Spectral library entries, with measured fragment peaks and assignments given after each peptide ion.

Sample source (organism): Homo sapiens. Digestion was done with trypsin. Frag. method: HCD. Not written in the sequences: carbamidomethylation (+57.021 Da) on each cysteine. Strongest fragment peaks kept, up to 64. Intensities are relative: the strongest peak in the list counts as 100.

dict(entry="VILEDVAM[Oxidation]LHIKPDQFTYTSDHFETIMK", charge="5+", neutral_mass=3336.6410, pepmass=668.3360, masses=[1094.593, 242.150, 358.162, 834.443, 243.133, 961.793, 782.424, 359.028, 1208.560, 233.165, 980.446, 1107.514, 1110.500, 278.153, 879.482, 683.351, 1045.000, 651.300, 890.437, 742.378, 749.601, 829.952, 997.406, 244.166, 768.407, 905.449, 562.300, 1004.808, 1371.628, 747.404, 869.427, 956.460, 653.302, 389.219, 1108.532, 835.422, 1044.494, 947.513, 765.369, 1035.527, 686.323, 999.468, 764.381, 1472.670, 245.078, 769.390, 889.434, 840.417, 934.458, 430.091, 272.172, 940.460, 863.405, 786.385, 734.362, 1170.053, 780.386, 251.150, 748.389, 1169.569, 766.382, 842.398, 878.446, 897.444], heights=[100, 98, 78, 78, 77, 73, 71, 64, 63, 61, 60, 58, 57, 56, 55, 52, 52, 50, 49, 49, 48, 46, 46, 46, 42, 40, 40, 39, 39, 37, 37, 37, 37, 36, 35, 33, 33, 33, 32, 32, 31, 30, 30, 30, 29, 29, 29, 29, 29, 29, 29, 29, 29, 28, 28, 28, 28, 28, 28, 28, 27, 27, 27, 27], assignment=["", "", "internal LED", "", "", "y24+++", "", "", "y10+", "", "y16++", "y9+", "", "y2+", "", "", "y17++ iso1", "", "y22+++", "", "", "", "", "", "y6+", "y7+", "", "y25+++", "y11+", "", "b8-H2O+", "", "", "", "", "", "y17++", "", "", "", "y11++", "", "", "y12+", "", "", "", "", "", "", "", "", "", "", "y18+++", "", "", "", "", "y19++", "", "", "", ""])
Estimated probability: 99%

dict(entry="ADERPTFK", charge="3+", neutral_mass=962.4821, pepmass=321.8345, masses=[86.097, 84.082, 129.103, 120.081, 147.113, 130.087, 389.217, 446.730, 70.066, 84.045, 175.119, 141.066, 416.263, 102.056, 285.135, 183.113, 143.118, 72.082, 130.050, 159.077, 272.172, 110.072, 599.280, 288.204, 718.354, 241.082, 88.040, 200.140, 301.187, 286.151, 603.327, 384.204, 399.237, 380.211, 746.350, 115.087, 401.177, 294.183, 101.072, 492.282, 187.072, 484.253, 531.290, 402.248, 324.696, 631.321, 269.125, 112.087, 372.224, 242.187, 217.082, 305.164, 201.123, 437.724, 385.260, 466.244, 215.140, 303.180, 158.093, 211.108, 539.335, 303.864, 141.103, 587.298], heights=[100, 98, 92, 77, 73, 69, 49, 48, 43, 43, 43, 37, 33, 30, 29, 29, 25, 25, 21, 20, 20, 20, 19, 17, 16, 16, 15, 15, 14, 14, 14, 14, 14, 13, 12, 12, 12, 12, 11, 11, 11, 11, 11, 11, 11, 10, 8, 7, 7, 7, 7, 7, 7, 6, 6, 6, 6, 6, 6, 5, 5, 5, 5, 5], assignment=["", "Imm-K-NH3", "y1-H2O+", "Imm-F", "y1+", "y1-NH3+", "y6++", "y7++", "Imm-P", "Imm-E-H2O", "", "", "", "Imm-E", "b5++", "", "", "", "", "a2+", "", "", "", "", "", "", "Imm-D", "", "", "", "", "", "", "y6-H2O++", "", "", "internal DER", "y2+", "", "y4+", "b2+", "internal ERPT", "", "", "y5++", "", "", "Imm-R-NH3", "", "", "", "", "", "y7-H2O++", "", "", "", "", "", "", "", "", "", ""])
Estimated probability: 99%